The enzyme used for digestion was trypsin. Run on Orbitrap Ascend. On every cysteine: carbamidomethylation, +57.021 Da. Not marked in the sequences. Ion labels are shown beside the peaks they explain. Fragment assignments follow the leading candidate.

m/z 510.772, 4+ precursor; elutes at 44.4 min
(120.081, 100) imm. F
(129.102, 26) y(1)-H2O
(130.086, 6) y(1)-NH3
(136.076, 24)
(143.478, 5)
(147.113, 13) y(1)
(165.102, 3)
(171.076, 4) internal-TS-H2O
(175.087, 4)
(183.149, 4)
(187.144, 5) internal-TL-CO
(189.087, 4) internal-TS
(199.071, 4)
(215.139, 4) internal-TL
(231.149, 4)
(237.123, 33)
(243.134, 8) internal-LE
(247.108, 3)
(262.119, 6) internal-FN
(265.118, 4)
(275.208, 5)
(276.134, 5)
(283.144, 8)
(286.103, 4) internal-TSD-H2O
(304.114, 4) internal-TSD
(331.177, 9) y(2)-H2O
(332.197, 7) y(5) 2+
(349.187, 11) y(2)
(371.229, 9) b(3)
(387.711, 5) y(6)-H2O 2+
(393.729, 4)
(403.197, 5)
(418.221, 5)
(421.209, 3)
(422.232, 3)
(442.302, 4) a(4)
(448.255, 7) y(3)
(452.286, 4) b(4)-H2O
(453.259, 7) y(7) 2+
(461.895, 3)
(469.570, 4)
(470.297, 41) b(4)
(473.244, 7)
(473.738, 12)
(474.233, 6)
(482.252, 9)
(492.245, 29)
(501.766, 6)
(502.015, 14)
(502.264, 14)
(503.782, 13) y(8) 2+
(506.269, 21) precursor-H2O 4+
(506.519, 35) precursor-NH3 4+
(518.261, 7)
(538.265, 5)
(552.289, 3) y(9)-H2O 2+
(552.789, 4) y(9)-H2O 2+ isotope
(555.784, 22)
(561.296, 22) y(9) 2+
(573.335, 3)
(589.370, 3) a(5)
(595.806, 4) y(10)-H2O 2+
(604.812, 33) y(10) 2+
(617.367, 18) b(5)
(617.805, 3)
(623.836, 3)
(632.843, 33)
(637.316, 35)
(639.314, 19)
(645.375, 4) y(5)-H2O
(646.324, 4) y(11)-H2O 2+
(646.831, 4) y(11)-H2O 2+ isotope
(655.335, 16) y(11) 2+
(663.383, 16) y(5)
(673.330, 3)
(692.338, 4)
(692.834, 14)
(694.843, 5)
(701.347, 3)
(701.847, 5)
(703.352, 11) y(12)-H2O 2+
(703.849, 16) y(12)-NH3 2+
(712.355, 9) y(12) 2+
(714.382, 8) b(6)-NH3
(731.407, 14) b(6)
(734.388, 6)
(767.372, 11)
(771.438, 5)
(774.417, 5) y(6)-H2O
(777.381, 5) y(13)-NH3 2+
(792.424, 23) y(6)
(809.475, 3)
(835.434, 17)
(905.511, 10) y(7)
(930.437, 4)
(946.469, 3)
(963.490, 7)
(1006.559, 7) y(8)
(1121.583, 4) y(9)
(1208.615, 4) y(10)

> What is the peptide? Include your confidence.
KLEVFNTSDTLESKVW[Oxidation]K (probable)

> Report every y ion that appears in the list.
y1, y2, y3, y5, y6, y7, y8, y9, y10, y11 and y12.

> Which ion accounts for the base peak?
The signal at m/z 120.081 corresponds to imm. F, namely the immonium ion of phenylalanine.